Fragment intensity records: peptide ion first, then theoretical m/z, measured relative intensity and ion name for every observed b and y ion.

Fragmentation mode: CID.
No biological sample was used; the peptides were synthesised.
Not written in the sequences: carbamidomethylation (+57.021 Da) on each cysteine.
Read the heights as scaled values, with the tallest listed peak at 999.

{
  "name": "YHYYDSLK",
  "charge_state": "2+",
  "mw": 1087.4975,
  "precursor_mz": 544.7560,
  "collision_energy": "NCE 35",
  "mz": [788.383, 301.130, 463.224, 464.193, 347.229, 742.283, 625.319, 942.399, 260.197, 462.256, 829.315, 415.161, 627.256, 925.441, 314.132, 313.163, 394.695],
  "I": [999, 663, 376, 153, 145, 144, 139, 63, 43, 35, 27, 26, 20, 18, 14, 8, 2],
  "annotation": ["y6", "b2", "y7++", "b3", "y3", "b5", "y5", "b7", "y2", "y4", "b6", "b6++", "b4", "y7", "b4++", "y5++", "y6++"]
}

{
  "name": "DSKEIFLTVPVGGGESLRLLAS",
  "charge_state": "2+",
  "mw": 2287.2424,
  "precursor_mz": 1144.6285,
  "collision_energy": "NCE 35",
  "mz": [1255.700, 1455.817, 1033.556, 1354.769, 1087.115, 1715.969, 1092.107, 1568.901, 1059.579, 833.440, 1056.589, 934.488, 720.356, 759.472, 573.288, 1002.558, 1043.599, 1829.053, 1000.047, 1158.648, 460.204, 559.356, 943.505, 1229.678, 945.536, 672.364, 672.440, 1529.785, 888.515, 1958.096, 979.552, 1130.609, 1729.901, 1343.721, 1286.699, 765.396, 865.454, 858.488, 1400.742, 728.412, 1616.817, 1886.002, 530.293, 331.161, 615.342, 628.354, 403.255, 1999.086],
  "I": [999, 196, 183, 161, 157, 91, 90, 87, 84, 79, 53, 49, 34, 31, 29, 27, 26, 24, 24, 16, 16, 16, 16, 15, 14, 13, 13, 11, 10, 9, 9, 7, 7, 5, 5, 4, 4, 4, 4, 3, 3, 2, 2, 1, 1, 1, 1, 1],
  "annotation": ["y13", "y15", "b9", "y14", "y21++", "y17", "b21++", "y16", "y11", "b7", "b20++", "b8", "b6", "y7", "b5", "y10", "y20++", "y18", "b19++", "y12", "b4", "y5", "b18++", "b11", "y9", "b13++", "y6", "b15", "y8", "y19", "y19++", "b10", "b17", "b13", "b12", "b15++", "b17++", "y17++", "b14", "y15++", "b16", "b18", "y11++", "b3", "b11++", "y13++", "y4", "b19"]
}

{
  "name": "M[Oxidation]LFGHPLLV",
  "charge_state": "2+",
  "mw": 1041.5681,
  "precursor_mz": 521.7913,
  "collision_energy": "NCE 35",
  "mz": [463.252, 782.456, 812.412, 925.496, 406.710, 408.195, 635.388, 441.307, 261.127, 602.276, 231.170, 578.366, 465.217, 895.540, 344.254, 699.328, 391.732, 350.168, 318.197, 289.687],
  "I": [999, 234, 190, 136, 133, 124, 119, 112, 92, 91, 75, 10, 9, 8, 7, 6, 5, 1, 1, 1],
  "annotation": ["b8++", "y7", "b7", "b8", "b7++", "b3", "y6", "y4", "b2", "b5", "y2", "y5", "b4", "y8", "y3", "b6", "y7++", "b6++", "y6++", "y5++"]
}

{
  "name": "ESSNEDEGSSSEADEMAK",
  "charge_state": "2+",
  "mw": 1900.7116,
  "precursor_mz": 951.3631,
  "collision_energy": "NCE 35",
  "mz": [1111.457, 967.404, 1355.527, 880.372, 1240.500, 664.297, 1054.436, 843.326, 793.340, 593.260, 478.233, 791.269, 935.322, 349.190, 1424.493, 1484.569, 662.226, 1755.613, 799.810, 1238.429, 547.199, 1553.536, 1684.576, 848.290, 1022.354, 1309.466, 886.842, 1685.644, 1109.386, 1598.612, 418.157, 484.205, 742.788, 678.267, 1772.676, 556.232],
  "I": [999, 524, 453, 396, 378, 375, 274, 250, 225, 207, 138, 127, 116, 107, 86, 80, 68, 63, 63, 61, 58, 48, 46, 43, 42, 41, 37, 33, 31, 24, 20, 10, 10, 5, 3, 3],
  "annotation": ["y11", "y9", "y13", "y8", "y12", "y6", "y10", "y16++", "y7", "y5", "y4", "b7", "b9", "y3", "b14", "y14", "b6", "b17", "y15++", "b12", "b5", "b15", "b16", "b8", "b10", "b13", "y17++", "y16", "b11", "y15", "b4", "y9++", "y14++", "y13++", "y17", "y11++"]
}

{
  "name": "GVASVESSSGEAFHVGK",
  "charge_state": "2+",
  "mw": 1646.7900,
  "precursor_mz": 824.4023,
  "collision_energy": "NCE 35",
  "mz": [1105.527, 1234.570, 746.357, 931.463, 1018.495, 710.839, 844.431, 1444.670, 658.367, 440.262, 1345.602, 587.330, 667.323, 787.410, 1333.638, 1208.543, 751.350, 303.203, 617.789, 804.373, 795.892, 717.341, 543.277, 1061.475, 1501.692, 630.309, 990.437, 1420.670, 414.235, 315.166, 722.839, 553.267, 673.305, 861.395, 1491.707, 466.235],
  "I": [999, 916, 648, 630, 604, 506, 500, 488, 377, 331, 288, 270, 172, 170, 167, 162, 131, 128, 115, 102, 92, 83, 79, 78, 78, 69, 63, 63, 53, 44, 42, 37, 22, 16, 13, 6],
  "annotation": ["y11", "y12", "y15++", "y9", "y10", "y14++", "y8", "b15", "y6", "y4", "b14", "y5", "y13++", "y7", "y13", "b13", "b16++", "y3", "y12++", "b9", "y16++", "b8", "b6", "b12", "b16", "b7", "b11", "y14", "b5", "b4", "b15++", "y11++", "b14++", "b10", "y15", "y9++"]
}

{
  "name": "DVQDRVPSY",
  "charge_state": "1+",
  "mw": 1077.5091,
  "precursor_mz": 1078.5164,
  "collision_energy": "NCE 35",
  "mz": [963.489, 621.336, 614.289, 713.358, 458.188, 897.442, 366.166, 736.362, 864.421, 465.234, 343.161, 810.410],
  "I": [999, 445, 245, 109, 50, 46, 39, 25, 24, 19, 13, 3],
  "annotation": ["y8", "y5", "b5", "b6", "b4", "b8", "y3", "y6", "y7", "y4", "b3", "b7"]
}

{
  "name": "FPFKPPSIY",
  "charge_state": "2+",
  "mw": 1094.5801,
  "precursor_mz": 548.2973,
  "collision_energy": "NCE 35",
  "mz": [474.763, 851.466, 914.513, 457.760, 576.303, 520.292, 245.128, 704.398, 182.081, 392.197, 801.429, 426.237, 948.519, 295.165, 401.218, 479.250, 714.397, 617.345, 357.702, 382.197, 309.176],
  "I": [999, 318, 201, 177, 140, 102, 94, 92, 92, 57, 50, 42, 35, 29, 13, 13, 7, 5, 3, 2, 1],
  "annotation": ["y8++", "y7", "b8", "b8++", "y5", "b4", "b2", "y6", "y1", "b3", "b7", "y7++", "y8", "y2", "b7++", "y4", "b6", "b5", "b6++", "y3", "b5++"]
}

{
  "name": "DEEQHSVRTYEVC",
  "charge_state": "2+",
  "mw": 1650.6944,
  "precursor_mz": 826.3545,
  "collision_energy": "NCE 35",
  "mz": [687.800, 737.334, 1013.472, 1150.531, 768.841, 1374.592, 639.237, 926.440, 1245.549, 1473.661, 981.438, 726.269, 704.320, 1082.486, 278.117, 623.278, 541.747, 575.769, 671.271, 374.119, 1278.590, 570.223, 502.178, 407.159, 245.077, 491.223, 463.724, 1407.632, 414.189, 507.240, 413.172, 827.372],
  "I": [999, 834, 310, 190, 169, 156, 118, 110, 104, 102, 93, 81, 66, 55, 54, 50, 46, 39, 38, 21, 18, 17, 12, 11, 9, 7, 3, 3, 2, 1, 1, 1],
  "annotation": ["b11++", "b12++", "y8", "y9", "y12++", "b11", "b5", "y7", "b10", "b12", "b8", "b6", "y11++", "b9", "y2", "b10++", "b9++", "y9++", "y5", "b3", "y10", "y4", "b4", "y3", "b2", "b8++", "y7++", "y11", "y6++", "y8++", "b7++", "y6"]
}

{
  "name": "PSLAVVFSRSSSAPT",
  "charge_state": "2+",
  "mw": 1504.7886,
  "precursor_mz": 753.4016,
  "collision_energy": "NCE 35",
  "mz": [1289.685, 1038.521, 939.453, 1218.648, 693.872, 1131.616, 792.385, 468.282, 217.118, 567.350, 645.346, 957.552, 705.353, 1137.590, 1044.584, 549.251, 369.213, 714.419, 288.155, 609.828, 801.451, 1208.627, 298.176, 566.311, 522.795, 375.187, 462.219, 1321.711, 353.180, 569.299, 661.359, 479.279, 604.817, 1408.743],
  "I": [999, 281, 267, 193, 132, 132, 125, 111, 110, 101, 101, 100, 90, 88, 78, 74, 71, 64, 48, 38, 31, 28, 19, 14, 14, 14, 12, 11, 9, 3, 3, 3, 3, 2],
  "annotation": ["b13", "y10", "y9", "b12", "b14++", "b11", "y8", "b5", "y2", "b6", "b13++", "b9", "y7", "y11", "b10", "y6", "b4", "b7", "y3", "b12++", "b8", "y12", "b3", "b11++", "b10++", "y4", "y5", "y13", "y7++", "y11++", "y13++", "b9++", "y12++", "y14"]
}